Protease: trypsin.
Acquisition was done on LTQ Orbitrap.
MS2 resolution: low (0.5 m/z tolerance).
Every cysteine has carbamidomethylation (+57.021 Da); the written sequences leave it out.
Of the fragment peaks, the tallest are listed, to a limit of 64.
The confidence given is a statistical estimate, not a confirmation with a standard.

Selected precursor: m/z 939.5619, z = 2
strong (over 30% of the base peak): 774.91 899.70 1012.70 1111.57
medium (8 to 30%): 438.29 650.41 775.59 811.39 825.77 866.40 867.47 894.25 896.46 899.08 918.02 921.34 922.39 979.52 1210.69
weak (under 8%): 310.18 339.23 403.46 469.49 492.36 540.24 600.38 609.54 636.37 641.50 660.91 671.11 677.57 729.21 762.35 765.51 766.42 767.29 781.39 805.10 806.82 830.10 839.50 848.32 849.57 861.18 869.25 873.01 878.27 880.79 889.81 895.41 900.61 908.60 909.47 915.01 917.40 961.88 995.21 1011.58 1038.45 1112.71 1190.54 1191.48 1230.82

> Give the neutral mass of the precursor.
The value is 1877.109 Da, the product of (m/z − 1.00728) and 2.

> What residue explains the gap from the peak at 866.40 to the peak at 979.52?
It works out to 113.12, which fits leucine or isoleucine (L/I) (residue mass 113.08).

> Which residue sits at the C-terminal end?
K, that is, lysine.

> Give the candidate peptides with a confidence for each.
DITPLQVVLPNTALHLK[Label:13C(6)]
Probability: 0.99

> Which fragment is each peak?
{"540.24": "b(5)", "650.41": "b(6)-H2O", "774.91": "y(14)++", "825.77": "y(15)++", "848.32": "b(8)-H2O", "866.40": "b(8)", "867.47": "b(8) M+1", "899.70": "y(8)", "900.61": "y(8) M+1", "979.52": "b(9)", "1012.70": "y(9)", "1111.57": "y(10)", "1112.71": "y(10) M+1", "1190.54": "b(11)", "1210.69": "y(11)"}